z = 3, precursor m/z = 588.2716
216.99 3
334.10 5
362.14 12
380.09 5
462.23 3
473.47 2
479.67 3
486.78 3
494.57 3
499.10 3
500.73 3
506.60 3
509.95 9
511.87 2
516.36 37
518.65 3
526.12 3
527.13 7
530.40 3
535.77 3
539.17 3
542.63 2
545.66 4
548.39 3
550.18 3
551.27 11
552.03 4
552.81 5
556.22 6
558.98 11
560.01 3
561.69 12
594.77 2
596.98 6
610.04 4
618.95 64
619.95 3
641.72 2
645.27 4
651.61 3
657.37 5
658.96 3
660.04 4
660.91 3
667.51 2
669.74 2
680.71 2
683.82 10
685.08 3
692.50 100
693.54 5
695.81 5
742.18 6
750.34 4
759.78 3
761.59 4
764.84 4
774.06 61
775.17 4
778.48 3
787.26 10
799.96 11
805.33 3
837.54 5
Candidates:
- DTYFAM[+15.9949]GRGMQRAATA (confidence 85%)
Modified residues: oxidation on M6; Monoisotopic mass: 1761.7927 Da; Precursor mass error: +0.2 ppm; Intensity explained: 62%; Bonds covered: 6 of 15; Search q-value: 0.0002; Source protein: Probable 5-methyltetrahydropteroyltriglutamate--homocysteine methyltransferase (met26, Q9UT19); Protein positions: 92-107; Protein's organism: Schizosaccharomyces pombe; Measured neutral mass: 1761.793 Da
Peak assignments: 216.99: b2 | 362.14: b3-H2O | 380.09: b3 | 509.95: y10++ | 516.36: y14+++ | 527.13: b4 | 558.98: b15+++ | 618.95: y12++ | 683.82: y13-NH3++ or y13-H2O++ | 692.50: y13++ | 774.06: y14++ | 787.26: b14++ or y8-H2O | 805.33: y8

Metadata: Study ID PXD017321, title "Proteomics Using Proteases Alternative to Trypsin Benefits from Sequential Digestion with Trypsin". Origin (species): Schizosaccharomyces pombe OY26. Sample details: strain: oy26; material: whole cell lysate; extract: in-gel digest with AspN. Digest: Asp-N. Spectra were recorded on LTQ Orbitrap Elite using CID fragmentation. Expect fragment mass errors of up to 0.5 m/z.